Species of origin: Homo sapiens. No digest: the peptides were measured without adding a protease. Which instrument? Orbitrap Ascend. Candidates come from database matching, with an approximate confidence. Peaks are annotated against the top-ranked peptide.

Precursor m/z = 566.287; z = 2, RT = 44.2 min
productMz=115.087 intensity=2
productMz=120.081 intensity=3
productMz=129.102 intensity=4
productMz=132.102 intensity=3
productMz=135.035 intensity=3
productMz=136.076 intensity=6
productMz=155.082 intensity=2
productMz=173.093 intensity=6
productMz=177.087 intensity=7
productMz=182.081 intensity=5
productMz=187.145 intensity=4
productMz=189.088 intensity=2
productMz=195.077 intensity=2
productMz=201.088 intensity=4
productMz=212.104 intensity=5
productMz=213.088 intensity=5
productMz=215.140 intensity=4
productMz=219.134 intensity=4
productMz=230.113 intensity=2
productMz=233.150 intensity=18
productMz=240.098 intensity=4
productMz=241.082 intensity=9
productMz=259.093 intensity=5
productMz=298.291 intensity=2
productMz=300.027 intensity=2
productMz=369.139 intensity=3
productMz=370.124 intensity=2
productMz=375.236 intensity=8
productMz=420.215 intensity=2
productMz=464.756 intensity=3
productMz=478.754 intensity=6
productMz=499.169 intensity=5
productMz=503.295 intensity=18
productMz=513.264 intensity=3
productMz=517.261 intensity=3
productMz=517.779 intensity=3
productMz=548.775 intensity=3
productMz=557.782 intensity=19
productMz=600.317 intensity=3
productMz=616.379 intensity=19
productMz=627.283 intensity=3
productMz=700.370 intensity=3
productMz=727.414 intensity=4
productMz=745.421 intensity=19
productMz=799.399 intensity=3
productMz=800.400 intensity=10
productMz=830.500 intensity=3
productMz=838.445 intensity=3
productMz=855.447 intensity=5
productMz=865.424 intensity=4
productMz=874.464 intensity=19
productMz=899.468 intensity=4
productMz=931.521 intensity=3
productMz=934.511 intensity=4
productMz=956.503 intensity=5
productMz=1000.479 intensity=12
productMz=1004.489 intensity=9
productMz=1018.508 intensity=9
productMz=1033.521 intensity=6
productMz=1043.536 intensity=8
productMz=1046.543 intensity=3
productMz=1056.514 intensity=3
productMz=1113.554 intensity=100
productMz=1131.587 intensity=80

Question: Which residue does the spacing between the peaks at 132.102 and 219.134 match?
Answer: The spacing comes out at 87.032. That corresponds to serine (S), residue mass 87.032.

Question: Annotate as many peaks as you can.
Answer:
| m/z | ion |
|---|---|
| 132.102 | y(1) |
| 219.134 | y(2) |
| 375.236 | y(3) |
| 503.295 | y(4) |
| 616.379 | y(5) |
| 745.421 | y(6) |
| 874.464 | y(7) |
| 1000.479 | b(8) |
| 727.414 | y(6)-18 |
| 240.098 | b(2)-18 |
| 241.082 | b(2)-17 |
| 369.139 | b(3)-18 |
| 370.124 | b(3)-17 |
| 499.169 | b(4)-17 |
| 230.113 | a(2) |

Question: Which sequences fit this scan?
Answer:
1. QEEELQRSI, very strong, 99%

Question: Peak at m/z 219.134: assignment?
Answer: The ion y(2) accounts for m/z 219.134: the last 2 residues (SI), charge 1+.

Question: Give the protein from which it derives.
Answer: StAR-related lipid transfer protein 7, mitochondrial (STARD7, Q9NQZ5), residues 91 to 99.